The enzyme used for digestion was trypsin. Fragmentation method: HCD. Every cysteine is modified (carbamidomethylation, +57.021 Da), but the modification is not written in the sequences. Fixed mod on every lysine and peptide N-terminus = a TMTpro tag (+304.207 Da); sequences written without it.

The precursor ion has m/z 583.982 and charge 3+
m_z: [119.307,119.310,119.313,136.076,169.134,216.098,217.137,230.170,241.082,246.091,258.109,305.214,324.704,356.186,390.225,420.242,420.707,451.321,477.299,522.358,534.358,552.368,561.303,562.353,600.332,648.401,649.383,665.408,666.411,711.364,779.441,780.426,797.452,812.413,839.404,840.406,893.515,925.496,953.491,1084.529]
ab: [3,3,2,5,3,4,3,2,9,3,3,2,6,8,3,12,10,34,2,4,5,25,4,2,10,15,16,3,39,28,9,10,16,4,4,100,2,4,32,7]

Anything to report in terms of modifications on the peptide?
No, none.

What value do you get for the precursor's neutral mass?
Subtract 1.00728 from the m/z and multiply the result by 3: 1748.924 Da.

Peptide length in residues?
Length: 9 residues.

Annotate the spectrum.
b4 840.406, y3 666.411, y1 451.321, b5 953.491, b3 711.364, y2 552.368, y3-NH3 649.383, y4 797.452, y3-H2O 648.401, b1 420.242, y4-NH3 780.426, y4-H2O 779.441, b6 1084.529, y3-H2O(2+) 324.704, Imm-Y 136.076, y2-H2O 534.358, a5 925.496, a4 812.413, internal NT 216.098, internal MN 246.091, y4-H2O(2+) 390.225, internal QE 258.109, y5-NH3 893.515, cleaved tag 305.214

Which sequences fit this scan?
  DYQELMNTK [almost certain, 99%]